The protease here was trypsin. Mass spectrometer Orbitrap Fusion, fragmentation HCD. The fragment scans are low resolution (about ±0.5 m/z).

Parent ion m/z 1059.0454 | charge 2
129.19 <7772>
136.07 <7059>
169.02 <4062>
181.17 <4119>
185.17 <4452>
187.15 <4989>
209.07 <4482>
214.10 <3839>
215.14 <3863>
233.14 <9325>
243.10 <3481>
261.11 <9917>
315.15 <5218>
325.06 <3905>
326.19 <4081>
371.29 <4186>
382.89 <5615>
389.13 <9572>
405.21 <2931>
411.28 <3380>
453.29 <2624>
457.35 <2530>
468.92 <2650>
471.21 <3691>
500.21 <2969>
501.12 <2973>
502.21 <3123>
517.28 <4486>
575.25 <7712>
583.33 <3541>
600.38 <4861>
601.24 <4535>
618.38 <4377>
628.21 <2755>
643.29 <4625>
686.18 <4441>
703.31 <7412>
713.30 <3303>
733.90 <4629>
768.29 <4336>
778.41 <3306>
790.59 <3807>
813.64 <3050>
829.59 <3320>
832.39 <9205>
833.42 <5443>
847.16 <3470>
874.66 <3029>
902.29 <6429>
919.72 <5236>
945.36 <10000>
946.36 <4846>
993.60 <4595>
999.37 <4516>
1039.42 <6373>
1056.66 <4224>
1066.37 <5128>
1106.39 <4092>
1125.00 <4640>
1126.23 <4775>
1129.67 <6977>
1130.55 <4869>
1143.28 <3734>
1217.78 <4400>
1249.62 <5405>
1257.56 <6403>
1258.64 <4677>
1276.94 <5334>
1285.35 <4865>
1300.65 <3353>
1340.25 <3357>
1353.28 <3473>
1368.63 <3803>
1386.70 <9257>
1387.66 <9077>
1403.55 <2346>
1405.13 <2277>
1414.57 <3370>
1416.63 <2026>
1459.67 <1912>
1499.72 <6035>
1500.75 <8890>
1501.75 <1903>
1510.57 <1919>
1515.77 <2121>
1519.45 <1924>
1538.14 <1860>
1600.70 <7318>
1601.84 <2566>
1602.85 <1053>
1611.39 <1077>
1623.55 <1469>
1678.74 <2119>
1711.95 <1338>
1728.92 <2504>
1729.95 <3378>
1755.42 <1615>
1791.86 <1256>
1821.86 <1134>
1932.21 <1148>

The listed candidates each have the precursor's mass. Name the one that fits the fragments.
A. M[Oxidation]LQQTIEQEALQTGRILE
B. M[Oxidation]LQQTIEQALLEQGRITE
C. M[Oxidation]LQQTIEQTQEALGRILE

Select B (M[Oxidation]LQQTIEQALLEQGRITE). How many b and y ions match? 11 for A, 17 for B and 11 for C.

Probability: 0.99
Explained peaks: 233.14 = a(2); 243.10 = b(2)-18; 261.11 = b(2); 389.13 = b(3); 500.21 = b(4)-17 or y(4)-18; 501.12 = y(4)-17; 517.28 = b(4); 575.25 = y(5); 618.38 = b(5); 703.31 = y(6); 713.30 = b(6)-18; 832.39 = y(7); 833.42 = y(7) iso1; 945.36 = y(8); 946.36 = y(8) iso1; 1129.67 = y(10); 1130.55 = y(10) iso1; 1257.56 = y(11); 1258.64 = y(11) iso1; 1386.70 = y(12); 1387.66 = y(12) iso1; 1414.57 = b(12); 1499.72 = y(13); 1600.70 = y(14); 1601.84 = y(14) iso1; 1728.92 = y(15)